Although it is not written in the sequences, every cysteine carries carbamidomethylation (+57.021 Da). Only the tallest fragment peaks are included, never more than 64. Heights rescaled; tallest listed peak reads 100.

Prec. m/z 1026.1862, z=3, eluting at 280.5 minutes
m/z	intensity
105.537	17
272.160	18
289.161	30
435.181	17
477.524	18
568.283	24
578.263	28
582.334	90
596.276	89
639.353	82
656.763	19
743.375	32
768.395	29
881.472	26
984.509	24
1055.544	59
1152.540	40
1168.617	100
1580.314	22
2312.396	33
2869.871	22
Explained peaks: 289.161: y3 +GGR, 582.334: y6 +PPV, 639.353: y7 +G, 768.395: y8 +E, 881.472: y9 +L, 1055.544: y11 +SS, 1168.617: y12 +L, 596.276: b6, 1152.540: b11, 578.263: b6-H2O, 568.283: a6
Shortlist: {"GQHSSVPVCSLPTCLGQVLSSLEGPPVGGR selected as M+1": "probable, 90%"}
From protein: KICSTOR complex protein SZT2 (SZT2, Q5T011)
Location: 1577-1606
Organism: Homo sapiens
Order not fixed by the main ion series: G1-V6, P7-L11, P12-V18, P25-V27, G28-R30

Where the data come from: The sample material stems from Homo sapiens. enzyme=trypsin. Fragmentation technique: HCD.